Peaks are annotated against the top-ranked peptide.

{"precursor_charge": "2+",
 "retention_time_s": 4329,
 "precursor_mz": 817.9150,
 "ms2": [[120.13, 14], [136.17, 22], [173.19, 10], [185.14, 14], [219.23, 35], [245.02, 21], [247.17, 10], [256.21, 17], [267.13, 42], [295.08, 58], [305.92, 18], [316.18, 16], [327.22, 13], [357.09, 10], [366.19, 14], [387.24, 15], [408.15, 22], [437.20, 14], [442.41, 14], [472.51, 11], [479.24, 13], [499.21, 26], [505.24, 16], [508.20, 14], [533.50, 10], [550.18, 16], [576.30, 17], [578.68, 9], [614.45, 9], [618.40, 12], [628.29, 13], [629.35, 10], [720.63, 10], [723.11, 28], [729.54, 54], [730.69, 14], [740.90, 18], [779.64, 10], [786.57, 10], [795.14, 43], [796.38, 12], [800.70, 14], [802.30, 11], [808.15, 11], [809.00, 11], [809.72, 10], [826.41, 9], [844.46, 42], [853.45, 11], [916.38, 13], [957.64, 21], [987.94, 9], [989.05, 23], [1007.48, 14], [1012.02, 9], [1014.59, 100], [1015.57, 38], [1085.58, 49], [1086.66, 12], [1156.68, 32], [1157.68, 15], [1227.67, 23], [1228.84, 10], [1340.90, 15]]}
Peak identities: 267.13 [a2] | 295.08 [b2] | 327.22 [y3-H2O] | 408.15 [b3] | 442.41 [y4] | 479.24 [b4] | 499.21 [y5] | 550.18 [b5] | 614.45 [y13^2] | 628.29 [y6] | 729.54 [y7] | 730.69 [y7+i] | 809.00 [p-H2O^2] | 826.41 [y8-H2O] | 844.46 [y8] | 957.64 [y9] | 1007.48 [b10] | 1014.59 [y10] | 1015.57 [y10+i] | 1085.58 [y11] | 1086.66 [y11+i] | 1156.68 [y12] | 1157.68 [y12+i] | 1227.67 [y13] | 1228.84 [y13+i] | 1340.90 [y14]
Top hit: YMLAAAGIDTEGPLGR
Reliability: 99%
Mods: none
Chemical formula: C71H115N19O23S
Theoretical neutral mass: 1633.8134 Da
Precursor error: +1.3 ppm
Matched intensity: 55%
Protein match: Putative transcriptional regulator, TetR family (KEC54_21235, A0A1P8QQF8)
Residues: 153-168
Protein's organism: Methylorubrum extorquens
Order taken from the database: Y1-M2, P13-R16

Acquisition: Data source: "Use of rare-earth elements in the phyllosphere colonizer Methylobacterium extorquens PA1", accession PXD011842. Material from Methylorubrum extorquens PA1 was analysed. Sample details: strain: PA1; material: bacterial cells; setting: in planta (Arabidopsis thaliana phyllosphere). Cleavage enzyme: trypsin. Fragmentation was carried out by HCD, with Orbitrap Fusion as the instrument. Low-resolution MS/MS; allow 0.5 m/z on fragment masses.